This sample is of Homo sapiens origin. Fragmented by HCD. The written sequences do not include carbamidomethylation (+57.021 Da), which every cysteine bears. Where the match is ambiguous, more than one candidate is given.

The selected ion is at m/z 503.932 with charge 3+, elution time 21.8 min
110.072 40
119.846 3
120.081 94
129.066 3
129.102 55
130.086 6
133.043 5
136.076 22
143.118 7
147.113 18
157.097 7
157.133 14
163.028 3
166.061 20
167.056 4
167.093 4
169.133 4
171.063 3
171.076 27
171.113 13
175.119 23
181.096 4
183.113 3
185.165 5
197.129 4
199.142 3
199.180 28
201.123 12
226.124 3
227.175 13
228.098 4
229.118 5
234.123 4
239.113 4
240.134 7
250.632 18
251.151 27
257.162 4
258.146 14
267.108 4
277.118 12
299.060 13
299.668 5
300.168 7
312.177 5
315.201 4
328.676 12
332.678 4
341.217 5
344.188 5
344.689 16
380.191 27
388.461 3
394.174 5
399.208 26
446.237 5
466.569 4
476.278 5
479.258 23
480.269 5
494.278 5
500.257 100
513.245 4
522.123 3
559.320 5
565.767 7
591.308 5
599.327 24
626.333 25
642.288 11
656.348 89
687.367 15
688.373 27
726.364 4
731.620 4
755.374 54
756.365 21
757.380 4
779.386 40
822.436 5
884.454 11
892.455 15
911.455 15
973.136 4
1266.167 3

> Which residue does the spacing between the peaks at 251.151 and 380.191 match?
The spacing comes out at 129.040. That corresponds to glutamate (E), residue mass 129.043.

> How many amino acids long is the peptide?
It has 13 residues.

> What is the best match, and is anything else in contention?
IHEVFEVGVTSHR - very high, 99%

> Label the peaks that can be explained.
110.072 imm(H)
120.081 imm(F)
129.102 VG-CO internal
157.097 VG internal
175.119 y1
183.113 VT-H2O internal
201.123 VT internal
229.118 EV internal
239.113 HE-CO internal
240.134 b4++
250.632 y4++
251.151 b2
258.146 GVT internal
267.108 HE internal
277.118 FE internal
300.168 y5++
312.177 y2
328.676 y6++
380.191 b3
399.208 y3
479.258 b4
500.257 y4
513.245 HEVF internal
599.327 y5
626.333 b5
656.348 y6
755.374 b6
884.454 y8
911.455 b8

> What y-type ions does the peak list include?
y1, y2, y3, y4, y5, y6 and y8.

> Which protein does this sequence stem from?
Ras-related GTP-binding protein C (RRAGC, Q9HB90), residues 363 to 375.

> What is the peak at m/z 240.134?
The ion b4++ accounts for m/z 240.134: the first 4 residues (IHEV), charge 2+.

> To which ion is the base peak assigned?
The annotation at m/z 500.257 is y4, which stands for the last 4 residues (TSHR), charge 1+.